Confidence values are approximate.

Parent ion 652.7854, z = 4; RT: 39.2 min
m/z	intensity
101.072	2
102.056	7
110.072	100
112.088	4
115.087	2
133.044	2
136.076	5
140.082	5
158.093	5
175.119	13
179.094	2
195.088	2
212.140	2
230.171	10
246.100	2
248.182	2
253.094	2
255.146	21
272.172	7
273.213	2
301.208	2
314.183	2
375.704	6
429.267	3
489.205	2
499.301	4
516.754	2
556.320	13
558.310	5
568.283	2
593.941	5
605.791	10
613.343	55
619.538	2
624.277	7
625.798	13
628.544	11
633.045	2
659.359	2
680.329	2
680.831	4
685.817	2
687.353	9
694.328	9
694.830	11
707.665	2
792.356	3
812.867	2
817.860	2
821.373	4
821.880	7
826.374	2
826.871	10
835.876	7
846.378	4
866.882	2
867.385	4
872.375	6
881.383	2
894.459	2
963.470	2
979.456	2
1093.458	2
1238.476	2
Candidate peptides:
#1 [+229.1629]-AQEEYERDHC[+57.0215]SGS[+79.9663]HGGGGLPR, 55%
#2 [+229.1629]-AQEEYERDHC[+57.0215]S[+79.9663]GSHGGGGLPR, 40%
Measured neutral mass: 2607.112 Da
Peak labels (first sequence): 175.119 (y1 +R), 272.172 (y2 +P), 499.301 (y5 +GGL), 556.320 (y6 +G), 613.343 (y7 +G), 375.704 (y8^2+ +H), 301.208 (b1 +[+229.1629]-A), 429.267 (b2 +Q), 558.310 (b3 +E), 687.353 (b4 +E), 979.456 (b6 +YE), 568.283 (b7^2+ +R), 625.798 (b8^2+ +D), 694.328 (b9^2+ +H), 817.860 (b11^2+ +C[+57.0215]S), 846.378 (b12^2+ +G), 158.093 (y1-NH3), 255.146 (y2-NH3), 963.470 (y11-H3PO4), 685.817 (b9-NH3^2+), 273.213 (a1), 659.359 (a4), 195.088 (internal HG), 253.094 (internal DH), 101.072 (immonium Q), 102.056 (immonium E), 110.072 (immonium H), 112.088 (immonium R-NH3), 133.044 (immonium C(cam)), 136.076 (immonium Y), 230.171 (cleaved tag), 694.830 (b9^2+ isotope)

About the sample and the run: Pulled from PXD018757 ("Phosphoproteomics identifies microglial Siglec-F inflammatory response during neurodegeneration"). Organism(s): Mus musculus. Conditions of this sample: method: TMT labelled, phosphopeptide enrichment, LC-MS/MS. Proteins were cut into peptides with trypsin. The peptide ions were fragmented by HCD.